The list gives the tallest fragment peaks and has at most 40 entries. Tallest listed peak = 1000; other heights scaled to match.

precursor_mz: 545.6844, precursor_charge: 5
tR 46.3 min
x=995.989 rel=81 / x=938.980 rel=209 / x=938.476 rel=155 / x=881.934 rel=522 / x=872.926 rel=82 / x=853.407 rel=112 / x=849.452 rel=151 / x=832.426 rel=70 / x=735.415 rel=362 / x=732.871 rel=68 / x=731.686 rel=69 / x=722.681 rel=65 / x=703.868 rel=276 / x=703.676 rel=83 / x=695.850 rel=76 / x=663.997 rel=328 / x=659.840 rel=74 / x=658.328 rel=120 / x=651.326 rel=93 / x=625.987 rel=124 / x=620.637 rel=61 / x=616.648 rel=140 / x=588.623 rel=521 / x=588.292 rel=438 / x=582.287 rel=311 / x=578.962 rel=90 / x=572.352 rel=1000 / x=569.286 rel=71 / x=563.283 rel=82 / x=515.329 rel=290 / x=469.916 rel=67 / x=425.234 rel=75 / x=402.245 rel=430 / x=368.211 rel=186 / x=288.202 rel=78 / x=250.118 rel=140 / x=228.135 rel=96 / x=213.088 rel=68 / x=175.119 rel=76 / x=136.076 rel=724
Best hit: KETEVHEKPSQLPDSGLNYGLNIR 90%
Precursor mass error: -0.8 ppm; Cleavages seen: 11 of 23; Organism: Schizosaccharomyces pombe; Precursor neutral mass: 2723.386 Da; Order not shown by the fragments: K1-E7, K8-L12, P13-S15
Peak identities: y1 = 175.119; y2 = 288.202; y3 = 402.245; y4 = 515.329; y5 = 572.352; y6 = 735.415; y6 2+ = 368.211; y7 = 849.452; y7 2+ = 425.234; y12 2+ = 659.840; b7 = 853.407; b12 2+ = 703.868; b15 3+ = 569.286; b16 2+ = 881.934; b16 3+ = 588.292; b17 2+ = 938.476; b17 3+ = 625.987; b18 3+ = 663.997; y7-NH3 = 832.426; y12-NH3 2+ = 651.326; b16-H2O 2+ = 872.926; int(PD) = 213.088; int(LN) = 228.135; imm Y = 136.076; b16 3+ M+1 = 588.623; b17 2+ M+1 = 938.980

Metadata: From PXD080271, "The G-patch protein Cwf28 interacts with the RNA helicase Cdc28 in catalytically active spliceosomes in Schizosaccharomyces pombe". Sample source (organism): Schizosaccharomyces pombe. The digest was prepared with trypsin. Tandem mass spectra were obtained on LTQ Orbitrap Elite by means of HCD fragmentation.